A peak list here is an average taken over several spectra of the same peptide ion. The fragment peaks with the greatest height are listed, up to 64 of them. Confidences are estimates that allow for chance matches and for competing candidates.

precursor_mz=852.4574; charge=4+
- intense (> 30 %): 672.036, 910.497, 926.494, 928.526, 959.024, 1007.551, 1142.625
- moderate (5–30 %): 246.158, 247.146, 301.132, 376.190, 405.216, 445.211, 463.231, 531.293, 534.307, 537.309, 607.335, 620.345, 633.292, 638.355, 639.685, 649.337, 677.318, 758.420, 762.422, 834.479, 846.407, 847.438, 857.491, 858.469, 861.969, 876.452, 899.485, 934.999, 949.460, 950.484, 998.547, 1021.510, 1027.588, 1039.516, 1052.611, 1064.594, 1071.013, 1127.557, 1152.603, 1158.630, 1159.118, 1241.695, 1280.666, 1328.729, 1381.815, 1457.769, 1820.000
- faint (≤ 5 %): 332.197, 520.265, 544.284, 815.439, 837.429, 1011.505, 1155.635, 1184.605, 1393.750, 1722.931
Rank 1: LALTEQGYYLQLPPPPEDLLKQHLSVMGQK
Confidence: 99%
Mods: none
Monoisotopic mass: 3405.8006 Da
Intensity explained: 54%
Bonds covered: 15 of 29
Order taken from the database: L1-Y8, P16-D18, K21-Q22, S25-V26, G28-K30
Ion assignments:
* 1007.551 = y18++
* 910.497 = y16++
* 959.024 = y17++
* 672.036 = y18+++
* 638.355 = b6-H2O
* 1039.516 = b9
* 876.452 = b8
* 1280.666 = b11
* 607.335 = y16+++
* 649.337 = y6
* 639.685 = y17+++
* 762.422 = y7
* 1021.510 = b9-H2O
* 463.231 = y4
* 1820.000 = y16
* 1152.603 = b10
* 861.969 = y15++
* 633.292 = int PPPPED
* 899.485 = y8
* 998.547 = y18-H2O++
* 1381.815 = y12
* 405.216 = int YLQ
* 1155.635 = y10
* 1722.931 = y15
* 1393.750 = b12
* 332.197 = y3

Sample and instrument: Biological source: Escherichia coli. The data were collected using HCD fragmentation.